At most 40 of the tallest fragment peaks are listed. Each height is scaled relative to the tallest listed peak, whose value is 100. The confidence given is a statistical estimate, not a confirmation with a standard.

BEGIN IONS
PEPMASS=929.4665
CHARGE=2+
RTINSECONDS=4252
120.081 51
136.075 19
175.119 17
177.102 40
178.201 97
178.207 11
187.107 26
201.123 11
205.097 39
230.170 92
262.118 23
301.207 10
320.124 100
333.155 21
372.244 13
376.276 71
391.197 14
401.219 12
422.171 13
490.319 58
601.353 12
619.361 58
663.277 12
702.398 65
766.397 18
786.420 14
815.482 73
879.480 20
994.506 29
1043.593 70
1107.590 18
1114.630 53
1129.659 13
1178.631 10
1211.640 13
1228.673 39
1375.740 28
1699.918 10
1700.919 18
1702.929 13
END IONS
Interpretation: GFDVFNALDLM(ox)ENK(tmt)
Match probability: 0.99
Modifications: oxidation on M11 and a TMT 6/10/11-plex tag on K14 | Elemental formula: C80[13C]4H129N18[15N]O26S | Calculated monoisotopic mass: 1856.9181 Da | Intensity explained: 76% | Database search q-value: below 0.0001 | Order not fixed by the main ion series: G1-F2, V4-N6
Identified fragments: 120.081 imm(F); 177.102 a2; 205.097 b2; 230.170 intact tag; 262.118 FN internal; 320.124 b3; 333.155 FNA internal; 376.276 y1; 490.319 y2; 601.353 y3-18; 619.361 y3; 663.277 b6-17; 702.398 y4-64; 766.397 y4; 815.482 y5-64; 879.480 y5; 994.506 y6; 1043.593 y7-64; 1107.590 y7; 1114.630 y8-64; 1178.631 y8; 1228.673 y9-64; 1375.740 y10-64

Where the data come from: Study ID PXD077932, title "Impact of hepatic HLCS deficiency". Source species: Mus musculus. Conditions of this sample: run type: fraction series; material: liver; genotype: Hlcs floxed; time: 24 h fasted; tmt mix: eGFP-injected control and iCre-injected Hlcs liver knockout; fraction: 13. enzyme=trypsin. Fragmentation: HCD; instrument: Orbitrap Fusion Lumos.